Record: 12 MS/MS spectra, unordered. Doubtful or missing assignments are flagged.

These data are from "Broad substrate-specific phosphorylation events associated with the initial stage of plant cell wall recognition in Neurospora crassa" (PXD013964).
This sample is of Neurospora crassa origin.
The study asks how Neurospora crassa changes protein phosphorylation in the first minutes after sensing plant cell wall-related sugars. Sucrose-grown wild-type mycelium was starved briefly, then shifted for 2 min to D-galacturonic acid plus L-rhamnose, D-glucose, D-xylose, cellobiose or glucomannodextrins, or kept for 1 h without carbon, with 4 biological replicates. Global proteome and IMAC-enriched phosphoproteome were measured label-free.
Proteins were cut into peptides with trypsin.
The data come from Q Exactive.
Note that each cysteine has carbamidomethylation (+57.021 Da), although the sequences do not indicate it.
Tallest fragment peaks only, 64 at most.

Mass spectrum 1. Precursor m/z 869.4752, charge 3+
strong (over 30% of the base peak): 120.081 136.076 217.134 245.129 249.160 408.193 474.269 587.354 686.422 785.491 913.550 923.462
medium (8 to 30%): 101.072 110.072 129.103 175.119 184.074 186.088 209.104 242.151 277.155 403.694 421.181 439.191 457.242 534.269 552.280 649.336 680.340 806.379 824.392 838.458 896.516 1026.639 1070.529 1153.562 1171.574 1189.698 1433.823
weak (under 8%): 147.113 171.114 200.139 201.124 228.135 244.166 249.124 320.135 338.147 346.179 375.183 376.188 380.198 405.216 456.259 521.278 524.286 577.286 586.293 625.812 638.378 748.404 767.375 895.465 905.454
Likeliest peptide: HAETIQSGVFTPFYLQVVIPTTR via the M+2 peak
Confidence: 99%
Could also be: -
Labelled peaks: [(474.269, "y4"), (686.422, "y6"), (136.076, "imm. Y"), (120.081, "imm. F"), (785.491, "y7"), (587.354, "y5"), (245.129, "int. PF"), (913.550, "y8"), (217.134, "int. PF-CO"), (923.462, "b9"), (408.193, "int. PFY"), (249.160, "int. YL-CO"), (110.072, "imm. H"), (824.392, "b8"), (175.119, "y1"), (457.242, "y4-NH3"), (1171.574, "b11"), (1026.639, "y9"), (209.104, "b2"), (1070.529, "b10"), (552.280, "b5"), (1433.823, "y12"), (680.340, "b6"), (242.151, "int. IQ"), (1153.562, "b11-H2O"), (649.336, "int. PFYLQ"), (534.269, "b5-H2O"), (439.191, "b4"), (277.155, "int. YL"), (403.694, "b8-H2O++"), (101.072, "imm. Q"), (1189.698, "y10"), (806.379, "b8-H2O"), (421.181, "b4-H2O"), (896.516, "y8-NH3"), (521.278, "int. PFYL"), (577.286, "b11-H2O++"), (767.375, "b7"), (456.259, "y4-H2O"), (320.135, "b3-H2O"), (895.465, "a9"), (338.147, "b3"), (625.812, "b12-H2O++"), (405.216, "int. YLQ"), (249.124, "int. FT"), (228.135, "int. QV"), (586.293, "b11++"), (375.183, "b7-H2O++"), (905.454, "b9-H2O"), (346.179, "int. FTP"), (200.139, "int. QV-CO"), (524.286, "a5"), (748.404, "int. PFYLQV")]

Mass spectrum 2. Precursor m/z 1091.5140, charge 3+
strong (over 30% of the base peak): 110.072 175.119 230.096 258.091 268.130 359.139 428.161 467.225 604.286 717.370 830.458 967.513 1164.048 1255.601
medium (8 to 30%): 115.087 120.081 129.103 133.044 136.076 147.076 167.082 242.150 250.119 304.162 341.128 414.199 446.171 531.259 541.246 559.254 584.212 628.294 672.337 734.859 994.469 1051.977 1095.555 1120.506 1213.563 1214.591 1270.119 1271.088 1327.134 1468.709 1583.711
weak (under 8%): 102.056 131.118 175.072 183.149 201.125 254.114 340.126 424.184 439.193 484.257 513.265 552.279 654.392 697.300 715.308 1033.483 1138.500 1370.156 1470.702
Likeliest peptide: SSPCTSIIVSHDSGFLDNVCQHIIHYER via the M+1 peak
Confidence: 99%
Could also be: -
Labelled peaks: [(604.286, "y4"), (717.370, "y5"), (258.091, "int. PC"), (175.119, "y1"), (1255.601, "y9"), (467.225, "y3"), (967.513, "y7"), (230.096, "int. PC-CO"), (359.139, "int. PCT"), (1164.048, "y19++"), (830.458, "y6"), (110.072, "imm. H"), (1468.709, "y11"), (1213.563, "y20++"), (136.076, "imm. Y"), (446.171, "int. SPCT"), (1270.119, "y21++"), (341.128, "int. PCT-H2O"), (1095.555, "y8"), (1120.506, "y18++"), (304.162, "y2"), (147.076, "a2"), (734.859, "y11++"), (559.254, "int. PCTSI"), (120.081, "imm. F"), (1051.977, "y17++"), (628.294, "y9++"), (133.044, "imm. C(cam)"), (672.337, "int. PCTSII"), (1583.711, "y12"), (994.469, "y16++"), (340.126, "int. SHD"), (201.125, "int. SI"), (1370.156, "y23++"), (254.114, "b3-H2O"), (175.072, "b2"), (102.056, "imm. E"), (439.193, "int. VSHD"), (715.308, "b7-H2O"), (484.257, "y7++")]

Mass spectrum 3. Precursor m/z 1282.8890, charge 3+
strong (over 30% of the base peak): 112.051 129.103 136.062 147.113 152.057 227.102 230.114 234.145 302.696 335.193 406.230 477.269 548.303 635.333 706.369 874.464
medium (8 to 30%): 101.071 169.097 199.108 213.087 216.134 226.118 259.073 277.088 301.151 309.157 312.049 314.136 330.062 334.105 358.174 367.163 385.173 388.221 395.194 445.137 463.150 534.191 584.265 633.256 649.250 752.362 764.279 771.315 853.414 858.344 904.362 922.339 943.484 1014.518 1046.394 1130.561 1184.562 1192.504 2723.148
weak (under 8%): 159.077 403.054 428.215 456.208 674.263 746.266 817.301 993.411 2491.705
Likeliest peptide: SDVEM[Oxidation]ADASAAQTPAPESAAQTQQTDDAS[Phospho]PAASAAATSK via the M+2 peak
Confidence: 90%
Could also be: -
Labelled peaks: [(874.464, "y10"), (635.333, "y7"), (335.193, "y3"), (406.230, "y4"), (477.269, "y5"), (234.145, "y2"), (548.303, "y6"), (227.102, "int. PE"), (706.369, "y8"), (129.103, "y1-H2O"), (147.113, "y1"), (230.114, "int. QT"), (584.265, "int. PESAAQ"), (314.136, "int. PES"), (101.071, "imm. Q"), (259.073, "int. EM[Oxidation]-H2O"), (943.484, "y11-H3PO4"), (1014.518, "y12-H3PO4"), (334.105, "int. M[Oxidation]AD"), (388.221, "y4-H2O"), (463.150, "int. EM[Oxidation]AD"), (301.151, "int. AQT"), (858.344, "b9-CH4SO"), (216.134, "y2-H2O"), (358.174, "int. QTQ"), (771.315, "b8-CH4SO"), (169.097, "int. PA"), (649.250, "b6"), (385.173, "int. APES"), (199.108, "int. TP"), (277.088, "int. EM[Oxidation]"), (764.279, "b7"), (922.339, "b9"), (1192.504, "y24++"), (395.194, "int. PAPE"), (456.208, "int. PESAA"), (817.301, "b8-H2O"), (159.077, "int. AS"), (746.266, "b7-H2O")]

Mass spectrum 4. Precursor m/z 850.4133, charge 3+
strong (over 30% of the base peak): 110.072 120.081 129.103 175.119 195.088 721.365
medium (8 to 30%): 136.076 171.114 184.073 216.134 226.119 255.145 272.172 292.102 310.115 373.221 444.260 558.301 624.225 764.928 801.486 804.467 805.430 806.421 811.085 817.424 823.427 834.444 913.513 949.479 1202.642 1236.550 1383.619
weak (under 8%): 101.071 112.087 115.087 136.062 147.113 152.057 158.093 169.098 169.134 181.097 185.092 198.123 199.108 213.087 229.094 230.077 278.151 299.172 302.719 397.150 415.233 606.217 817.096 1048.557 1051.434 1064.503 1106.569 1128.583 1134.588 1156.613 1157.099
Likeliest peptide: HGDGSTS[Phospho]PSIAVRPSVDTTTAALAR via the M+2 peak
Confidence: 55%
Could also be: HGDGS[Phospho]TSPSIAVRPSVDTTTAALAR via the M+2 peak (confidence 25%); HGDGST[Phospho]SPSIAVRPSVDTTTAALAR via the M+2 peak (confidence 10%)
Labelled peaks for the leading candidate: [(110.072, "imm. H"), (195.088, "b2"), (175.119, "y1"), (913.513, "y18++"), (310.115, "b3"), (817.424, "parent-H3PO4+++ isotope"), (804.467, "y8"), (292.102, "b3-H2O"), (184.073, "b4++"), (764.928, "y15++"), (1202.642, "y12"), (817.096, "parent-H3PO4+++"), (230.077, "int. GDG"), (158.093, "y1-NH3"), (112.087, "imm. R-NH3")]

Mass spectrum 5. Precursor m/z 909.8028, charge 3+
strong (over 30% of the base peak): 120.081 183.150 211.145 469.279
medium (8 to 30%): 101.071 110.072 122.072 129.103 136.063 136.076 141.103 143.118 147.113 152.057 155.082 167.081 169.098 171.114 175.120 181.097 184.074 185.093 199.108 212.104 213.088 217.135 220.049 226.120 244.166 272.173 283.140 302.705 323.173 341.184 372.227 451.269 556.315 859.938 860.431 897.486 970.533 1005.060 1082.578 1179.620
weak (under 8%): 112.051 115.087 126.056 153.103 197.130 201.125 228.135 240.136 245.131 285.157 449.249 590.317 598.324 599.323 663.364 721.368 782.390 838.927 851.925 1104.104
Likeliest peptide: PLPDPTS[Phospho]PSRPLPIPANPMLSPPQK
Confidence: 80%
Could also be: PLPDPTSPS[Phospho]RPLPIPANPMLSPPQK (confidence 5%)
Labelled peaks for the leading candidate: [(183.150, "a2"), (469.279, "y4"), (211.145, "b2"), (129.103, "y1-H2O"), (283.140, "int. PAN"), (897.486, "y8"), (372.227, "y3"), (556.315, "y5"), (1179.620, "y11"), (147.113, "y1"), (101.071, "imm. Q"), (970.533, "y18++"), (323.173, "int. PPQ"), (451.269, "y4-H2O"), (1005.060, "y19-H3PO4++"), (1082.578, "y10"), (449.249, "y8++"), (1104.104, "y21-H3PO4++"), (590.317, "y11++")]

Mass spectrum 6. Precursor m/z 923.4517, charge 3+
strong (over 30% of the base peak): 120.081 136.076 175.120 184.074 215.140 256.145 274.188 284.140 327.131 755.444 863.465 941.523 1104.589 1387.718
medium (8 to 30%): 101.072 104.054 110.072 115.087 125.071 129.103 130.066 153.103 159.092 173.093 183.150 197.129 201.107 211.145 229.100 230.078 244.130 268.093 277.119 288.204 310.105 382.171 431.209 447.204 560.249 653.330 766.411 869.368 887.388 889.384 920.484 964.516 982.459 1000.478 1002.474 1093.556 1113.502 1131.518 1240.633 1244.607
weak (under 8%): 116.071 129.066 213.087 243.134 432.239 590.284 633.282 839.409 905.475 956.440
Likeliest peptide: EIYGEGTHLMIPWFETPITYDVR via the M+1 peak
Confidence: 99%
Could also be: -
Labelled peaks: [(284.140, "int. PW"), (274.188, "y2"), (863.465, "y7"), (256.145, "int. PW-CO"), (120.081, "imm. F"), (175.120, "y1"), (215.140, "a2"), (136.076, "imm. Y"), (964.516, "y8"), (183.150, "int. IP-CO"), (1131.518, "b10"), (653.330, "y5"), (159.092, "imm. W"), (431.209, "int. PWF"), (1093.556, "y9"), (211.145, "int. IP"), (110.072, "imm. H"), (1244.607, "b11"), (1000.478, "b9"), (1240.633, "y10"), (277.119, "int. FE"), (560.249, "int. PWFE"), (887.388, "b8"), (766.411, "y6"), (982.459, "b9-H2O"), (104.054, "imm. M"), (1113.502, "b10-H2O"), (432.239, "y7++"), (590.284, "int. PITYD"), (243.134, "b2")]

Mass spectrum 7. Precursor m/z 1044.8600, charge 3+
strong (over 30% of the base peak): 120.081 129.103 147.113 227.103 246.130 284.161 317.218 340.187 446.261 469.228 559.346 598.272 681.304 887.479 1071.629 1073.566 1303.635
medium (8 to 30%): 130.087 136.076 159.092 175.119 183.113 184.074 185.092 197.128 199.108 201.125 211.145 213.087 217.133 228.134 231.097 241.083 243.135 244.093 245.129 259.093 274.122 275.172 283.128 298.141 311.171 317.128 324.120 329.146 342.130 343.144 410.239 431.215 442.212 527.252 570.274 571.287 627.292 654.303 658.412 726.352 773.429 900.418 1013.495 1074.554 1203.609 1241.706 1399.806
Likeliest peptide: VGATVCGVSSIPELEETVTEWNDVLEGLK via the M+1 peak
Confidence: 90%
Could also be: -
Labelled peaks: [(1073.566, "y9"), (147.113, "y1"), (340.187, "int. IPE"), (598.272, "int. PELEE"), (469.228, "int. PELE"), (129.103, "a2"), (317.218, "y3"), (1303.635, "y11"), (559.346, "y5"), (887.479, "y8"), (446.261, "y4"), (159.092, "imm. W"), (1013.495, "b11-H2O"), (726.352, "b8-H2O"), (317.128, "int. VCG"), (570.274, "b6-H2O"), (658.412, "y6"), (311.171, "b4-H2O"), (773.429, "y7"), (228.134, "b3"), (627.292, "b7-H2O"), (431.215, "int. ETVT"), (410.239, "b5-H2O"), (130.087, "y1-NH3"), (900.418, "b10-H2O"), (329.146, "int. NDV")]

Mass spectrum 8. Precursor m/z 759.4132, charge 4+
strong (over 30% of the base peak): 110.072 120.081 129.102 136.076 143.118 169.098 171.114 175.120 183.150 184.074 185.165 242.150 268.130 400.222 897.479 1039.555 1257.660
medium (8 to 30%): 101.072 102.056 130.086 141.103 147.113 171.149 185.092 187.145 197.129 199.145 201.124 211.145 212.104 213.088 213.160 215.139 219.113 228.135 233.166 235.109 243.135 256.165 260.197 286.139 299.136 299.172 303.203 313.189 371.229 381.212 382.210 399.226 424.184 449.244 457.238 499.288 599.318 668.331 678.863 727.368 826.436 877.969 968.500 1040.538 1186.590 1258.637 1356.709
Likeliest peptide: VAAASQAINAVAPLPSTIVAFACHAVNVLR via the M+3 peak
Confidence: 85%
Could also be: anything else (confidence 15%)
Labelled peaks: [(120.081, "imm. F"), (110.072, "imm. H"), (1257.660, "y11"), (171.114, "b2"), (400.222, "b5"), (897.479, "b10"), (175.120, "y1"), (268.130, "int. PST-H2O"), (143.118, "a2"), (1039.555, "y9"), (242.150, "b3"), (877.969, "y16++"), (1356.709, "y12"), (968.500, "y8"), (101.072, "imm. Q"), (299.172, "int. AIN"), (599.318, "b7"), (826.436, "b9"), (313.189, "b4"), (286.139, "int. PST"), (678.863, "y12++"), (399.226, "int. LPST"), (382.210, "b5-H2O")]

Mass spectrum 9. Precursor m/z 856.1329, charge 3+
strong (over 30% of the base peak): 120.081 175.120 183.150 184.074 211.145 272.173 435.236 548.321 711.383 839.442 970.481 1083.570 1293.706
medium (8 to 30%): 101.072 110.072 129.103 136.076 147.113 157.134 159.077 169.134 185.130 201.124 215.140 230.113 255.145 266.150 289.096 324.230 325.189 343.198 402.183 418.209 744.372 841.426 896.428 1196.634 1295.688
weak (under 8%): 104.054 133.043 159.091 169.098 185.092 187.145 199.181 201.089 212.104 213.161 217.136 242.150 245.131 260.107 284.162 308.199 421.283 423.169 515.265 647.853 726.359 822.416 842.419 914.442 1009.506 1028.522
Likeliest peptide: SAALCQLSTLP[Oxidation]LPLLMQYIYPR via the M+2 peak
Confidence: 99%
Could also be: -
Labelled peaks: [(183.150, "int. LP-CO"), (211.145, "int. LP"), (435.236, "y3"), (970.481, "y7"), (1293.706, "y10"), (272.173, "y2"), (175.120, "y1"), (839.442, "y6"), (548.321, "y4"), (711.383, "y5"), (1083.570, "y8"), (324.230, "int. LPL"), (136.076, "imm. Y"), (230.113, "b3"), (744.372, "b7"), (159.077, "b2"), (289.096, "int. CQ"), (255.145, "y2-NH3"), (101.072, "imm. Q"), (185.130, "int. AL"), (418.209, "y3-NH3"), (402.183, "int. LCQ"), (201.124, "int. LS"), (215.140, "int. TL"), (325.189, "b4-H2O"), (343.198, "b4"), (157.134, "int. AL-CO"), (266.150, "y4-NH3++"), (515.265, "int. LCQL"), (242.150, "int. QL"), (914.442, "b9-H2O"), (187.145, "int. TL-CO"), (260.107, "int. MQ"), (133.043, "imm. C(cam)"), (423.169, "int. MQY"), (212.104, "b3-H2O"), (245.131, "int. LM"), (104.054, "imm. M"), (217.136, "int. LM-CO"), (726.359, "b7-H2O"), (822.416, "y6-NH3")]

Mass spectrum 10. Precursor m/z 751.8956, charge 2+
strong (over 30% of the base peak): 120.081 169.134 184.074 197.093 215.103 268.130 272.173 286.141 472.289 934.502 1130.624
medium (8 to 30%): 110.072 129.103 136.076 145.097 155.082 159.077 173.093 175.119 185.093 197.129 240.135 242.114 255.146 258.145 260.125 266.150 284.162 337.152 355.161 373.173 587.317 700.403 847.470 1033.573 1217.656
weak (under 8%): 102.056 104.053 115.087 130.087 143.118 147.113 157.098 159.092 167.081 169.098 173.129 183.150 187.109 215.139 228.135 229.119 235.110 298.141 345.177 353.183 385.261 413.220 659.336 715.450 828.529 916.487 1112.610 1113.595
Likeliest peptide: no reliable match

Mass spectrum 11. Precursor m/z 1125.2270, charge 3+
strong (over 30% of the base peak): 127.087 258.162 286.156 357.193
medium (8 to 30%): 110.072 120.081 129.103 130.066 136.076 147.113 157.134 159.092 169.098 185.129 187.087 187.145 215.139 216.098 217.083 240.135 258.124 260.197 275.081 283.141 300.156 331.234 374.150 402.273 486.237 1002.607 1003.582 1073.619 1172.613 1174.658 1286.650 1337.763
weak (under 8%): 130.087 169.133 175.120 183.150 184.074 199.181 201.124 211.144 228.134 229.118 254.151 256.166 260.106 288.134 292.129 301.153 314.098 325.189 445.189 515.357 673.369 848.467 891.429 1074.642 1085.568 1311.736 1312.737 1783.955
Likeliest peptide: VWALDSETGAATCVQTLQEHTAPIN[Deamidated]YLAALK via the M+1 peak
Confidence: 40%
Could also be: VWALDSETGAATCVQTLQ[Deamidated]EHTAPINYLAALK via the M+1 peak (confidence 40%); VWALDSETGAATCVQTLQEHTAPINYLAALK via the M+2 peak (confidence 5%); anything else (confidence 15%)
Labelled peaks for the leading candidate: [(286.156, "b2"), (357.193, "b3"), (258.162, "a2"), (129.103, "y1-H2O"), (136.076, "imm. Y"), (159.092, "imm. W"), (147.113, "y1"), (402.273, "y4"), (1003.582, "y9"), (331.234, "y3"), (187.145, "int. TL-CO"), (260.197, "y2"), (185.129, "int. AL"), (486.237, "int. WALD"), (215.139, "int. TL"), (110.072, "imm. H"), (157.134, "int. AL-CO"), (258.124, "int. WA"), (169.098, "int. AP"), (1286.650, "y24++"), (300.156, "int. ALD"), (217.083, "int. SE"), (183.150, "int. PI-CO"), (1312.737, "y12"), (201.124, "int. LD-CO"), (515.357, "y5"), (211.144, "int. PI"), (130.087, "y1-NH3"), (228.134, "int. VQ"), (260.106, "int. CV"), (1783.955, "y16"), (301.153, "int. TGAA"), (229.118, "int. LD"), (256.166, "int. LAA")]

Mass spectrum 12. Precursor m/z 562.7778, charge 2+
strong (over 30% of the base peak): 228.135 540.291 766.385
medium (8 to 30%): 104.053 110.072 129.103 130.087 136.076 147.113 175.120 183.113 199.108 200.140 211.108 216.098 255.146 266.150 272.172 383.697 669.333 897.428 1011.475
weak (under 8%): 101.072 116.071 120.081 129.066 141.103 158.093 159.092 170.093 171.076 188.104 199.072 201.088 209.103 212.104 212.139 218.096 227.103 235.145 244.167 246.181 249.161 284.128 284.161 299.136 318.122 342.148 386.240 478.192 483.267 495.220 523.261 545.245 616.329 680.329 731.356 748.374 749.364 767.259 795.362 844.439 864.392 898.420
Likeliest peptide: INMPEGPNPR
Confidence: 99%
Could also be: -
Labelled peaks: [(766.385, "y7"), (228.135, "b2"), (540.291, "y5"), (669.333, "y6"), (897.428, "y8"), (211.108, "b2-NH3"), (200.140, "a2"), (175.120, "y1"), (383.697, "y7++"), (272.172, "y2"), (255.146, "y2-NH3"), (104.053, "imm. M"), (1011.475, "y9"), (199.108, "int. PE-CO"), (483.267, "y4"), (227.103, "int. PE"), (158.093, "y1-NH3"), (523.261, "y5-NH3"), (749.364, "y7-NH3"), (495.220, "int. PEGPN"), (342.148, "b3-NH3"), (748.374, "y7-H2O"), (212.104, "int. PN")]